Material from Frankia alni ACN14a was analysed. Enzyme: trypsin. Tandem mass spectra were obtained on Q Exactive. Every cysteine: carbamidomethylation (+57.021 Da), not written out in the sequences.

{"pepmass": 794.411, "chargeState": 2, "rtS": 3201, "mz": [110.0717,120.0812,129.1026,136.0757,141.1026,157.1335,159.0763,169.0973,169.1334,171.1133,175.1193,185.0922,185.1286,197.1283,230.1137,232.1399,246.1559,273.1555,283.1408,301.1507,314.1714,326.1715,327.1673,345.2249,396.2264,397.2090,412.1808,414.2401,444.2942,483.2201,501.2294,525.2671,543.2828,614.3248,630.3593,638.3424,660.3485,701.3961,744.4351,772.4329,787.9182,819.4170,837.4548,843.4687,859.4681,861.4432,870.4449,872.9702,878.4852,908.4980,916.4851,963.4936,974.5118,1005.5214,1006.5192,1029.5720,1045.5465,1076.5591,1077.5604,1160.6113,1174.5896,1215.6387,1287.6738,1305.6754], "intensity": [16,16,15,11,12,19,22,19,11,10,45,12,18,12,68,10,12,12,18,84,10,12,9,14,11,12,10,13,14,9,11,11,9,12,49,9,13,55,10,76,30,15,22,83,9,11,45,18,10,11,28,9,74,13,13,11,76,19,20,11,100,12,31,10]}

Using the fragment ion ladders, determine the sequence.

For precursor m/z 794.411 and charge 2+: neutral mass 1586.807 Da.

y-ion ladder, read starting at the C-terminus, from H2O plus a proton (19.018):
y1 175.1193: +156.1015 = R
y2 246.1559: +71.0366 = A
y3 345.2249: +99.0690 = V
y4 444.2942: +99.0693 = V
y? 630.3593: +186.0651 = a gap consistent with W, or A + D, or E + G
y? 701.3961: +71.0368 = A
y? 772.4329: +71.0368 = A
y? 843.4687: +71.0358 = A
y? 974.5118: +131.0431 = M
y? 1045.5465: +71.0347 = A
y? 1174.5896: +129.0431 = E
y? 1287.6738: +113.0842 = L/I
Step from the final y ion to the whole peptide (MH+): 300.14 = a gap consistent with H + Y, or N + W

We read the b series from the N-terminus, starting from a proton (1.007):
b2 159.0763: +158.0690 = a gap consistent with A + S, or G + T
b3 230.1137: +71.0374 = A
b4 301.1507: +71.0370 = A
b5 414.2401: +113.0894 = L/I
b6 543.2828: +129.0427 = E

Result: [158.0690]AALEAMAAA[186.0651]VVAR, incomplete where a mass is shown. Leu and Ile weigh the same, so both are written L.

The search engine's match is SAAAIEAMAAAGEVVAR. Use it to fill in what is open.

The gap of 158.0690 is SA, calculated 158.069.
The gap of 186.0651 is GE, calculated 186.064.
Total: 1586.809 Da calculated, 1586.807 Da from the precursor.

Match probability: 99%
What each peak is: 157.1335 [int AI-CO]; 159.0763 [b2]; 171.1133 [int VA]; 175.1193 [y1]; 185.1286 [int AI]; 230.1137 [b3]; 246.1559 [y2]; 273.1555 [a4]; 283.1408 [b4-H2O]; 301.1507 [b4]; 314.1714 [int AIE]; 345.2249 [y3]; 396.2264 [b5-H2O]; 414.2401 [b5]; 444.2942 [y4]; 525.2671 [b6-H2O]; 543.2828 [b6]; 630.3593 [y6]; 701.3961 [y7]; 772.4329 [y8]; 843.4687 [y9]; 974.5118 [y10]; 1045.5465 [y11]; 1174.5896 [y12]; 1287.6738 [y13]